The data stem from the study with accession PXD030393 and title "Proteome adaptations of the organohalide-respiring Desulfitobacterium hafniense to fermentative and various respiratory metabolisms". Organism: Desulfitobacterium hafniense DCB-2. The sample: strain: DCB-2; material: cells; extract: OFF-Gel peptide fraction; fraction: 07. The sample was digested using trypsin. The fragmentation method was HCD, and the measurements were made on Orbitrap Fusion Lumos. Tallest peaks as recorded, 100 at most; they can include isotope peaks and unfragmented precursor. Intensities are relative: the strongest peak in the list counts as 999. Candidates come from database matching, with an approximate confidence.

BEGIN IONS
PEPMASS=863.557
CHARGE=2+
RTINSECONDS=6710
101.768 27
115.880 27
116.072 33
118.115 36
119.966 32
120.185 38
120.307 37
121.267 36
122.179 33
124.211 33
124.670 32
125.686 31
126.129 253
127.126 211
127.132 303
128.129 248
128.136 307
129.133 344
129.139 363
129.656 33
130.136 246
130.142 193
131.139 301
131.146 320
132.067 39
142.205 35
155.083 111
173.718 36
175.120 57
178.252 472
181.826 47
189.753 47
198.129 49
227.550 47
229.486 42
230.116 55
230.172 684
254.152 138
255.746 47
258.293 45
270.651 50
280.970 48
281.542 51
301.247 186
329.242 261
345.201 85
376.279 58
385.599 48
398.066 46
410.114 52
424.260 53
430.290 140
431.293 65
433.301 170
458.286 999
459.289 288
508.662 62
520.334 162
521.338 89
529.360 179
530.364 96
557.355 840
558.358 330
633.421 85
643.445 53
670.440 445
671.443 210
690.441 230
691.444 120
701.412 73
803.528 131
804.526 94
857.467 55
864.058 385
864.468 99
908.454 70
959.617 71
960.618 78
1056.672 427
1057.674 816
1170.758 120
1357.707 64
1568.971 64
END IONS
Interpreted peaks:
mz,ion
376.279,y(1)
433.301,y(2)
520.334,y(3)
633.421,y(4)
690.441,y(5)
803.528,y(6)
959.617,y(8)
1056.672,y(9)
329.242,b(1)
458.286,b(2)
557.355,b(3)
670.440,b(4)
301.247,a(1)
430.290,a(2)
529.360,a(3)
155.083,int. PG
254.152,int. PGV
424.260,int. PGVLG
230.172,cleaved tag
126.129,reporter ion
127.126,reporter ion
127.132,reporter ion
128.129,reporter ion
128.136,reporter ion
129.133,reporter ion
129.139,reporter ion
130.136,reporter ion
130.142,reporter ion
131.139,reporter ion
131.146,reporter ion
431.293,a(2) iso1
459.289,b(2) iso1
521.338,y(3) iso1
530.364,a(3) iso1
558.358,b(3) iso1
671.443,b(4) iso1
691.444,y(5) iso1
804.526,y(6) iso1
960.618,y(8) iso1
Rank 1: (tmt)-VEVIPGVLGLSGK(tmt)
Certainty: 0.99
Mods: a TMT 6/10/11-plex tag on the N-terminus and a TMT 6/10/11-plex tag on K13; Chemical formula: C74[13C]8H142N16[15N]2O21; Calculated mass: 1725.0806 Da; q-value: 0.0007; Protein match: Polyribonucleotide nucleotidyltransferase (pnp, B8FR00); Protein's organism: Desulfitobacterium hafniense; Observed mass: 1725.099 Da; Residues whose order the peaks leave open: G6-V7